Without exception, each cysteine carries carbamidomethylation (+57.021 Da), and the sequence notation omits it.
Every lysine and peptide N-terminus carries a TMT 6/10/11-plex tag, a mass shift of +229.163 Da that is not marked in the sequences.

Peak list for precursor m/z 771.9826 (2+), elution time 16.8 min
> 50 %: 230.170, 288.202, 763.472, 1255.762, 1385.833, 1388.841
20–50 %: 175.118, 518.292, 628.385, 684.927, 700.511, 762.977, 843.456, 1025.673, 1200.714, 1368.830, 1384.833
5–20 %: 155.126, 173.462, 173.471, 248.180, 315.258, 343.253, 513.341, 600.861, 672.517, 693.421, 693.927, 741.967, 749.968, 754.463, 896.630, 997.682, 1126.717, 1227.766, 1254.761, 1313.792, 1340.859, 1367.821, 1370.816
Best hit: LKPVETELR
Confidence: 0.99
Mods: only the fixed ones
Elemental formula: C64[13C]8H125N15[15N]2O19
Monoisotopic mass: 1541.9547 Da
Precursor mass error: -2.6 ppm
Share of listed intensity explained: 63%
Cleavages seen: 7 of 8
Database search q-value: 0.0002
Source protein: GOLD domain-containing protein (CTHT_0051870, G0SDI1)
Protein's organism: Chaetomium thermophilum
Order not fixed by the main ion series: P3-V4
Identified fragments: [(175.118, "y1"), (288.202, "y2"), (518.292, "y4"), (843.456, "y7"), (1200.714, "y8"), (600.861, "y8^2"), (343.253, "b1"), (700.511, "b2"), (896.630, "b4"), (1025.673, "b5"), (513.341, "b5^2"), (1126.717, "b6"), (1255.762, "b7"), (628.385, "b7^2"), (684.927, "b8^2"), (315.258, "a1"), (672.517, "a2"), (997.682, "a5"), (1227.766, "a7"), (762.977, "parent-H2O^2"), (763.472, "parent-NH3^2"), (230.170, "tag ion")]

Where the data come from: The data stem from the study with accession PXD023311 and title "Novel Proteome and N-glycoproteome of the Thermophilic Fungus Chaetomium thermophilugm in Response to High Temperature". The sample comes from Thermochaetoides thermophila. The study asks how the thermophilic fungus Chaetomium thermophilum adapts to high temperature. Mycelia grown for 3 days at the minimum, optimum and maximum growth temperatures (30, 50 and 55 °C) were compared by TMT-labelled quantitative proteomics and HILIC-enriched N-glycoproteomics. The sample: strain: CGMCC 3.17990; material: mycelium; medium: CCM medium; time: 3 days growth; temperature: 30, 50 and 55 °C mixed in one TMT set; fraction: 9. For digestion, trypsin was used. The mass spectrometer used was Q Exactive Plus, with HCD as the fragmentation method.